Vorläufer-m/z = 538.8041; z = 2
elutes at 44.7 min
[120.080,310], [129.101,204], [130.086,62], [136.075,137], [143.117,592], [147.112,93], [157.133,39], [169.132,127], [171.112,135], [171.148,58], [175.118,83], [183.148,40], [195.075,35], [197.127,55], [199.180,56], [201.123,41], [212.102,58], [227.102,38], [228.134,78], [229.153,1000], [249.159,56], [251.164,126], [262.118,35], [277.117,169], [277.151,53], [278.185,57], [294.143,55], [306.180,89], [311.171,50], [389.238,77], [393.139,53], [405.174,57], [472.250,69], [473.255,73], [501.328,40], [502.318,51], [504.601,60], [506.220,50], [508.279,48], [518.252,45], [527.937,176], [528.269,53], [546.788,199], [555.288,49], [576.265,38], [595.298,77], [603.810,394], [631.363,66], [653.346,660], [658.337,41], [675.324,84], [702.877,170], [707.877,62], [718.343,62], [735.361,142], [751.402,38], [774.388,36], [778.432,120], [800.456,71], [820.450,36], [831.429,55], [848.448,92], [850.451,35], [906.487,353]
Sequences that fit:
1) AVGAFEILEK (confidence 99%)
Modified residues: none; Formula: C50H81N11O15; Share of listed intensity explained: 29%; Bonds covered: 7 of 9; Source protein: K Homology domain-containing protein (ascc-1, A9Z1L6); Position in protein: 240-249; Protein's organism: Caenorhabditis elegans
Annotated peaks: 147.112 y1, 389.238 y3, 502.318 y4, 631.363 y5, 778.432 y6, 906.487 y8, 171.112 b2, 228.134 b3, 129.101 y1-H2O, 130.086 y1-NH3, 143.117 a2, 405.174 internal GAFE, 120.080 imm F

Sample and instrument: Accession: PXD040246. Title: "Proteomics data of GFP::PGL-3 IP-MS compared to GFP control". Organism of origin: Caenorhabditis elegans. Sample details: material: embryos; treatment: heat stress (26 °C); extract: GFP-Trap immunoprecipitation. Protease for the digest: trypsin. Instrument: Orbitrap Exploris 480; fragmentation: HCD.